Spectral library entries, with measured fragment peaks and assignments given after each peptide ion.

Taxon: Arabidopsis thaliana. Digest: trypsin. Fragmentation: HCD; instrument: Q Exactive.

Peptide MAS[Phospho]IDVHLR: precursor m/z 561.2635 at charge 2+
128.071 3
129.102 8
130.069 3
136.076 4
147.113 3
155.118 5
175.090 15 a(2)
175.119 10 y(1)
199.108 4
203.085 10 b(2)
226.237 3
226.253 13
227.103 5
272.107 13 b(3)-H3PO4
288.203 7 y(2)
355.162 3
357.195 6
370.084 5 b(3)
385.190 4 b(4)-H3PO4
411.235 60 y(7)-H3PO4^2
425.232 6
425.263 13 y(3)
446.754 27 y(8)-H3PO4^2
460.223 5 y(7)^2
476.725 6
500.219 3 b(5)-H3PO4
503.762 4
511.789 6
512.274 100 precursor-H3PO4^2
512.814 4
524.331 14 y(4)
551.769 4
599.286 4 b(6)-H3PO4
639.358 30 y(5)
752.443 11 y(6)
766.453 3
793.426 4
821.463 18 y(7)-H3PO4
892.501 20 y(8)-H3PO4
919.440 8 y(7)
Probability: 0.99

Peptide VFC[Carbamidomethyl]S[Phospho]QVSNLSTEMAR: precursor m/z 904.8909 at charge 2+
152.057 10
175.119 17 y(1)
204.087 8
216.098 8
219.149 18 a(2)
226.242 48
226.258 20
246.156 9 y(2)
247.145 12 b(2)
329.182 17
377.197 9 y(3)
407.176 12 b(3)
604.256 12 b(5)-H3PO4
607.288 18 y(5)
612.316 11
673.788 11
684.297 21
694.319 52 y(6)
703.754 8
732.833 15 y(13)-H3PO4^2
773.310 9 y(13)-NH3^2
781.823 13 y(13)^2
801.302 10 b(6)
802.392 9
807.408 16 y(7)
810.399 27
855.455 20
855.902 12 precursor-H3PO4^2
856.393 19
890.424 9
921.448 28 y(8)
1008.479 100 y(9)
1037.489 8
1038.494 9
1107.545 32 y(10)
1115.467 10 b(9)
1269.615 8
1304.630 10 y(12)-H3PO4
1367.589 26
1373.651 14
Probability: 0.99

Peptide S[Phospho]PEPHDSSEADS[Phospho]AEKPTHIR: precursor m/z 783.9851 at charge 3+
175.119 5 y(1)
226.248 4
235.119 4 int(PH)
240.134 2
265.058 5 b(2)
296.124 16 b(3)-H3PO4
376.232 6 y(6)^2
394.101 8 b(3)
476.272 3 y(8)^2
510.783 4 y(9)-H3PO4^2
559.772 3 y(9)^2
587.943 4
614.290 3
620.294 23
623.362 26 y(5)
646.949 2
652.953 16 y(17)^3
657.305 5
689.964 5
695.659 8
696.317 4
712.662 4
718.667 58
728.318 13 y(19)^3
745.322 10
751.326 100 precursor-H3PO4^3
751.464 4 y(6)
755.367 3 y(14)-H3PO4^2
777.982 11 precursor-H2O^3
804.359 2 y(14)^2
812.883 6 y(15)-H3PO4^2
861.872 2 y(15)^2
881.408 2 y(16)-H3PO4^2
920.932 2
929.938 17 y(17)-H3PO4^2
978.926 14 y(17)^2
1134.429 2 b(11)-H3PO4
1403.533 2
1404.530 2
1501.502 2 b(14)-H3PO4
Probability: 0.99

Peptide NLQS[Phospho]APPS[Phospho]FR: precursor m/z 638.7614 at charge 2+
175.119 16 y(1)
200.139 75 a(2)
226.243 54
226.259 16
228.134 28 b(2)
269.125 11
293.161 10 y(5)-H3PO4^2
322.187 13 y(2)
342.150 12 y(5)^2
356.193 30 b(3)
368.193 11
418.708 14
425.214 19 b(4)-H3PO4
427.220 9
467.205 14
467.701 15
476.209 18 y(8)-H3PO4^2
479.224 14
486.304 24
488.261 20 y(4)-H3PO4
488.754 17
489.186 10 y(3)
496.251 34 b(5)-H3PO4
503.298 12
525.197 9 y(8)^2
533.249 10
540.782 20
581.322 11
585.314 92 y(5)-H3PO4
589.769 30 precursor-H3PO4^2
590.328 100
623.361 16
656.351 17 y(6)-H3PO4
683.291 88 y(5)
725.374 24
823.351 36 y(7)-H3PO4
836.405 16
853.432 22
921.330 11 y(7)
934.381 18
Probability: 0.99